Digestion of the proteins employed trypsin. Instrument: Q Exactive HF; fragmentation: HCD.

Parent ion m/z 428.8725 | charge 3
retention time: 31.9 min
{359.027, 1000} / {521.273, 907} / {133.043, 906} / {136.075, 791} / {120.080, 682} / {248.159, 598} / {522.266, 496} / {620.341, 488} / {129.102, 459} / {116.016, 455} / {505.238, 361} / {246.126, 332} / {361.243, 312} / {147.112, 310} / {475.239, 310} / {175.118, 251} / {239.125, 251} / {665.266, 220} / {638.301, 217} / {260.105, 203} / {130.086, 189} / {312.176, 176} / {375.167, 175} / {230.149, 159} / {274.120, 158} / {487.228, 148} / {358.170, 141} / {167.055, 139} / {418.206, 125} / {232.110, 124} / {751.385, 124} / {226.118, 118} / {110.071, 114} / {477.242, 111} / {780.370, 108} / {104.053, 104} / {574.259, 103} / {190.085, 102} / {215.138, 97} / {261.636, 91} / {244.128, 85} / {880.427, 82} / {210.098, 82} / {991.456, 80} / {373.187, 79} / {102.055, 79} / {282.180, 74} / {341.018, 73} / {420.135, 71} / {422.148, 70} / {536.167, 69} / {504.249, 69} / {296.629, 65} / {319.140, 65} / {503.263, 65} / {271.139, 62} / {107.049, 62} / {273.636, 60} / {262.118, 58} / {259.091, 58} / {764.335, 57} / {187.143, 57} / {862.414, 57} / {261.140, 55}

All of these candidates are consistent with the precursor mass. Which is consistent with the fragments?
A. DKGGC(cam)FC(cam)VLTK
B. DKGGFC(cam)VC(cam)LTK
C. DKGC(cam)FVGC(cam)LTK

Option B: DKGGFC(cam)VC(cam)LTK. Matches among the b and y ions: 7 for A, 12 for B and 7 for C.

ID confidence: very strong
Fragment matches: 120.080 -> F immonium, 129.102 -> y_1-H2O, 130.086 -> y_1-NH3, 133.043 -> C(cam) immonium, 147.112 -> y_1, 226.118 -> b_2-H2O, 230.149 -> y_2-H2O, 244.128 -> b_2, 248.159 -> y_2, 261.140 -> y_4^2, 262.118 -> int GGF, 358.170 -> b_4, 361.243 -> y_3, 373.187 -> int VC(cam)L, 375.167 -> int C(cam)LT, 420.135 -> int C(cam)VC(cam), 422.148 -> int GGFC(cam), 477.242 -> a_5, 487.228 -> b_5-H2O, 503.263 -> y_4-H2O, 504.249 -> y_4-NH3, 505.238 -> b_5, 521.273 -> y_4, 620.341 -> y_5, 665.266 -> b_6, 764.335 -> b_7, 780.370 -> y_6